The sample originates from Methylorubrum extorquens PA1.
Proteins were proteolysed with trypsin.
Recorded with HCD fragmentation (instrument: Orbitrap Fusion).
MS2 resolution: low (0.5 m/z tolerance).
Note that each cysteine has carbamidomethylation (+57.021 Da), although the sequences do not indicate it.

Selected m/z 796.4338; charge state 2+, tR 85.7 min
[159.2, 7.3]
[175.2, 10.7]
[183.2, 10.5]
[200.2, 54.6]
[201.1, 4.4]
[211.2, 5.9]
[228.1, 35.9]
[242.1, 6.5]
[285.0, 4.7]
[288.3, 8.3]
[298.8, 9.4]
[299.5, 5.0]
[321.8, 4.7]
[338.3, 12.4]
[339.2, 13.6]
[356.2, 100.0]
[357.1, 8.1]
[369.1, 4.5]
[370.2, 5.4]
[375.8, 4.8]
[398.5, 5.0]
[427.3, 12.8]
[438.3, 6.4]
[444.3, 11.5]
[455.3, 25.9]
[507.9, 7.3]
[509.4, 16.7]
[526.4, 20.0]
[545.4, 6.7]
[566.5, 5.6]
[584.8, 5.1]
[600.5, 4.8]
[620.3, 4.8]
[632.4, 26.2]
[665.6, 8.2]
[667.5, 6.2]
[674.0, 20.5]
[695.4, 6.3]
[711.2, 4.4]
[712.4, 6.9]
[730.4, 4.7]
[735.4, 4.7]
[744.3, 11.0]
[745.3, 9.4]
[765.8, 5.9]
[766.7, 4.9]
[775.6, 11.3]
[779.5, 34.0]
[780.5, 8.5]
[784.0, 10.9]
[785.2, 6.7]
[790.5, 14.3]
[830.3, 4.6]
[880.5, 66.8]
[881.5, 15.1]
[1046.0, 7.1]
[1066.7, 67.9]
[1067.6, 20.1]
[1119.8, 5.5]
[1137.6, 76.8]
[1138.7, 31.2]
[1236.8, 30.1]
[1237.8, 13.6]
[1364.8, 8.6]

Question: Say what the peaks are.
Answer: immonium W 159.2, y1 175.2, a2 200.2, b2-NH3 211.2, b2 228.1, y2 288.3, b3-H2O 338.3, b3-NH3 339.2, b3 356.2, b3 M+1 357.1, y3-NH3 370.2, a4 or y4-NH3 427.3, b4-NH3 438.3, y4 444.3, b4 455.3, b5-NH3 509.4, b5 526.4, y5 545.4, y6 632.4, y12-H2O(2+) 674.0, b6-NH3 695.4, b6 712.4, y13-H2O(2+) 730.4, y7 779.5, y7 M+1 780.5, y8 880.5, y8 M+1 881.5, y9 1066.7, y9 M+1 1067.6, y10 1137.6, y10 M+1 1138.7, y11 1236.8, y11 M+1 1237.8, y12 1364.8

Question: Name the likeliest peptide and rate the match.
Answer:
* NLQVAWTFSTGVLR 99%

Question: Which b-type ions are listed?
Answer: b2, b3, b4, b5 and b6.

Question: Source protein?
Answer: Putative PQQ-linked dehydrogenase (TK0001_4166, A0A2N9ATZ4), residues 65 to 78; number of other genes with the same peptide: 2.